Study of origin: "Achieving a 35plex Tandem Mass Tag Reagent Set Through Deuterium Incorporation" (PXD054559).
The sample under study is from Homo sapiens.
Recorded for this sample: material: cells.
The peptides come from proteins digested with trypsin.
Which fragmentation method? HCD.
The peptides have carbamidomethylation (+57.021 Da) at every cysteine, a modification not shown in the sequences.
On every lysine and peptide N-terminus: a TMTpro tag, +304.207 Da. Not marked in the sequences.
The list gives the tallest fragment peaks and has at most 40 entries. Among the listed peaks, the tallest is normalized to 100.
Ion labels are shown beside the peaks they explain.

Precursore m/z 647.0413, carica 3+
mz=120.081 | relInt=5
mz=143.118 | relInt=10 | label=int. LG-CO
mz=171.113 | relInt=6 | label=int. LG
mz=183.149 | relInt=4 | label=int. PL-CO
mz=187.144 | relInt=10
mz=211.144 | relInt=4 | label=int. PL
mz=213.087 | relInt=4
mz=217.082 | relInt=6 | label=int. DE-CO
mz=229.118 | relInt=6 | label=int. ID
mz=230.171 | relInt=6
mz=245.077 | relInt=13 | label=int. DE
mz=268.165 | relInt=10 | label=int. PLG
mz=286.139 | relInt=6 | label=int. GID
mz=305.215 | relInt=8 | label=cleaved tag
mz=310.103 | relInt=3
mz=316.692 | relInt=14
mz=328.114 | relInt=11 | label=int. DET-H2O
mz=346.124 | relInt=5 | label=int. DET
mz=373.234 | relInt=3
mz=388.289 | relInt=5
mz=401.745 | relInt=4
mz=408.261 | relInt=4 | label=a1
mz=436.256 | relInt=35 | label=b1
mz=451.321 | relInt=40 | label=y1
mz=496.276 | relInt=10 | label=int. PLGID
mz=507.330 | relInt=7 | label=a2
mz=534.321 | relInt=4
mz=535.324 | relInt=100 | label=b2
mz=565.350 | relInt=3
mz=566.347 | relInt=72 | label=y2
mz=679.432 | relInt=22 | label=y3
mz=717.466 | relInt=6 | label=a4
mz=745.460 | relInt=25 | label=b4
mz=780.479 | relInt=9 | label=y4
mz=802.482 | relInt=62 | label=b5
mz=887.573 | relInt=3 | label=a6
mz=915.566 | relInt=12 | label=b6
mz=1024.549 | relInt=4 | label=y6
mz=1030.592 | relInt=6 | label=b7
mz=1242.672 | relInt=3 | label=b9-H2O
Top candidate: MVPLGIDETIDK
Confidence: 99%
Molecular formula: C74[13C]14H149N15[15N]4O26S
Calculated monoisotopic mass: 1938.0993 Da
Error: +1.4 ppm
Protein match: Bromodomain-containing protein 1 (BRD1, O95696)
Protein positions: 1006-1017
Protein's organism: Homo sapiens
Order taken from the database: P3-L4